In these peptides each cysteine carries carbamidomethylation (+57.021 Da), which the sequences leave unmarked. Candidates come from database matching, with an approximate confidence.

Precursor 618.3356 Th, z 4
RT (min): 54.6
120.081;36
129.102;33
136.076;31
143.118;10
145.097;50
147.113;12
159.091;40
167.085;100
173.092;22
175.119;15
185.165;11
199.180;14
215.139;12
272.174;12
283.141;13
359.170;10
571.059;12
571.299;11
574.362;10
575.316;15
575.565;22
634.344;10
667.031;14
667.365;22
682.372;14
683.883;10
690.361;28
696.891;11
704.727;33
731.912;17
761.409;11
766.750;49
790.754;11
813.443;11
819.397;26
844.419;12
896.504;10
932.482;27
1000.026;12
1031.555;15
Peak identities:
120.08  immonium F
145.10  a2
159.09  immonium W
173.09  b2
175.12  y1
359.17  b3
575.32  y20^4
575.57  y20^4+i
667.03  y18^3
667.37  y18^3+i
682.37  y12^2
690.36  y6
704.73  y19^3
731.91  y13^2
761.41  b14-NH3^2
766.75  y20^3
819.40  y7
932.48  y8
1031.56  y9
Proposed sequence: TAWLDGKHVVFGKVLEGMEVVR [probable]
Modifications: none | Monoisotopic mass: 2469.3202 Da | Explained intensity: 56% | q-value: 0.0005 | Protein: Peptidyl-prolyl cis-trans isomerase B (PPIB, P23284) | Location: 159-180 | Observed mass: 2469.313 Da | Residues the ladder does not order: T1-A2, D5-V9, F11-K13, G17-V21

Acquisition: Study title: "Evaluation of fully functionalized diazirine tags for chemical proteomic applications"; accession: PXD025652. The sample derives from Homo sapiens. The enzyme used for digestion was trypsin. Fragment spectra were generated by HCD and measured on Orbitrap Fusion Lumos.